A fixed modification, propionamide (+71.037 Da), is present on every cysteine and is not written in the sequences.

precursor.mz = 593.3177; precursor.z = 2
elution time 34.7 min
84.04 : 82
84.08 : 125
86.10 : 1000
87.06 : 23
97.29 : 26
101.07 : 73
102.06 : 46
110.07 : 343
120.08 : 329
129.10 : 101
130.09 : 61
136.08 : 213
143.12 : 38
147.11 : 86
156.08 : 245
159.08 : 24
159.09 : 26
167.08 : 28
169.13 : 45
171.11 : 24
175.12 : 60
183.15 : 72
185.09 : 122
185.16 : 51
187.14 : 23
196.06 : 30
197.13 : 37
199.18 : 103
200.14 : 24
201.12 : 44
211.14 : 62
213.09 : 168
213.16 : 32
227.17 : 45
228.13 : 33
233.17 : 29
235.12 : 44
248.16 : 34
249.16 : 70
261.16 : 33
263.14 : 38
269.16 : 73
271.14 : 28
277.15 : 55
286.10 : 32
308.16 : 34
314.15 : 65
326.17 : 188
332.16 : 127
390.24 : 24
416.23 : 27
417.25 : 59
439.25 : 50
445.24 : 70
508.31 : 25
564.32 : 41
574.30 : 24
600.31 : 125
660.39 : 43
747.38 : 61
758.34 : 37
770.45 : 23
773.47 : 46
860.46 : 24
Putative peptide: DPILFPSFIH
ID confidence: high, 99%
Not ruled out: -
Modified residues: none
Molecular formula: C59H84N12O14
Share of listed intensity explained: 63%
Bonds covered: 7 of 9
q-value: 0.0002
From protein: Catalase (CAT, P04040)
Position in protein: 157-166
Organism: Homo sapiens
Neutral mass: 1184.621 Da
Cleavage: one end was not made by the enzyme
Order taken from the database: D1-P2, P6-S7
Annotation: L/I immonium at 86.10 | H immonium at 110.07 | F immonium at 120.08 | y1 at 156.08 | internal-PI-CO at 183.15 | a2 at 185.09 | internal-IL-CO at 199.18 | internal-PI at 211.14 | b2 at 213.09 | internal-IL at 227.17 | internal-LF-CO at 233.17 | internal-LF at 261.16 | y2 at 269.16 | b3-H2O at 308.16 | internal-FPS-H2O at 314.15 | b3 at 326.17 | internal-FPS at 332.16 | y3 at 416.23 | b4 at 439.25 | internal-LFPS at 445.24 | y5 at 600.31 | y6 at 747.38 | y7 at 860.46

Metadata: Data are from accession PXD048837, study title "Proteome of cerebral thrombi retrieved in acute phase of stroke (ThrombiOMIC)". Taxon: Homo sapiens. Experimental condition: material: cerebral thrombus; clinical group: acute ischemic stroke with large vessel occlusion; treatment: mechanical thrombectomy; extract: gel portion 130-40 kDa, in-gel tryptic digest. The protease used was trypsin. The fragmentation method was HCD, and the measurements were made on Q Exactive.